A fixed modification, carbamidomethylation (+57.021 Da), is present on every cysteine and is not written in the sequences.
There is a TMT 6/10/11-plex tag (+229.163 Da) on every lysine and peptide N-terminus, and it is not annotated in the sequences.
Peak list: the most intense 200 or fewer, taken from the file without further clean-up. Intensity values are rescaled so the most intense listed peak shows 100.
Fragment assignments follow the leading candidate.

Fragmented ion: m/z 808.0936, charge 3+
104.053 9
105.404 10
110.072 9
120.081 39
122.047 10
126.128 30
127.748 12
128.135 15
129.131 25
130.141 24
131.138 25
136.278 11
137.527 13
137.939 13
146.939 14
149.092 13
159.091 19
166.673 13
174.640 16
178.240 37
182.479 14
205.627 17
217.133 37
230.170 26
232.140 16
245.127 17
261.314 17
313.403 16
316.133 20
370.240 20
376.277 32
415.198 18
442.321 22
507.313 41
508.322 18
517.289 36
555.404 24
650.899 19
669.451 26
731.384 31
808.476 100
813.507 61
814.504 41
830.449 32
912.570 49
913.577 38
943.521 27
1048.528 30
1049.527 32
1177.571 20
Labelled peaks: immonium M at 104.053, reporter at 126.128, reporter at 128.135, reporter at 129.131, reporter at 130.141, reporter at 131.138, immonium W at 159.091, whole tag at 230.170, y2 at 232.140, b2 at 442.321, y4 at 517.289, b3 at 555.404, b4 at 669.451, y6 at 731.384, b6 at 813.507, b6 13C at 814.504, y7 at 830.449, b7 at 912.570, b7 13C at 913.577, y9 at 1048.528, y9 13C at 1049.527, y10 at 1177.571
Putative IDs:
* VLLNSGVTMTESMVVDWVGR, 0.99
Modifications: only the fixed ones | Theoretical neutral mass: 2421.2599 Da | Mass error: -0.4 ppm | Cleavages seen: 11 of 19 | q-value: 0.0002 | From protein: EGF-like domain-containing protein (LRP2, A0ABI8A380) | Protein's organism: Felis catus

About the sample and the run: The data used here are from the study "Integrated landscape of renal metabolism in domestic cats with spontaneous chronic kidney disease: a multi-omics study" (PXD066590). Material from Felis catus was analysed. Sample conditions: material: kidney medulla. Protease: trypsin. MS instrument: Orbitrap Fusion Lumos.